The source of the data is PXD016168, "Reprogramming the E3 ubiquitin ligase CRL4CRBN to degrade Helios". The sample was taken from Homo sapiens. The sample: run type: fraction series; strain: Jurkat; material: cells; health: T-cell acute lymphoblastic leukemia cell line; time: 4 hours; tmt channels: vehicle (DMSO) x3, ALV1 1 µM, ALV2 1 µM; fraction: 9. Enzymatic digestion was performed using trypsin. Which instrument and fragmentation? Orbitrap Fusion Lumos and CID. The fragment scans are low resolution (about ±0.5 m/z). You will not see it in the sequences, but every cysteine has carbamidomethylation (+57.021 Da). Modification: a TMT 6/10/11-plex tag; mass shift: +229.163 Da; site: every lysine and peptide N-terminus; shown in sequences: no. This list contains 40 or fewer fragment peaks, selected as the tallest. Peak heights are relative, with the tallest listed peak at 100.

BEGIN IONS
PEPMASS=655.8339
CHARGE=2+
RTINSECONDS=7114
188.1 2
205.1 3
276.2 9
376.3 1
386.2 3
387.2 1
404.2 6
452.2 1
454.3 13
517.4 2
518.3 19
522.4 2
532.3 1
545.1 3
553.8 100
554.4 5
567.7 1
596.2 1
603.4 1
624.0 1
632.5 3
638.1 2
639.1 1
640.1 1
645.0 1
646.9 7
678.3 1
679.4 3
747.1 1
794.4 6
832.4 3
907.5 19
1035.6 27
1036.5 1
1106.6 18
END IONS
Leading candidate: AQSYDIQAW
Probability: 0.99
Could also be: nothing close
PTMs: only the fixed ones; Elemental formula: C57[13C]4H88N13[15N]O18; Calculated mass: 1309.6506 Da; Precursor error: +2.1 ppm; Measured neutral mass: 1309.653 Da; Specificity: one end was not made by the enzyme; Order taken from the database: A1-Y4
Annotation:
mz,ion
205.1,y1
276.2,y2
386.2,y3-H2O
404.2,y3
632.5,y5
646.9,p-H2O++
679.4,b4
794.4,b5
907.5,b6
1035.6,b7
1036.5,b7 M+1
1106.6,b8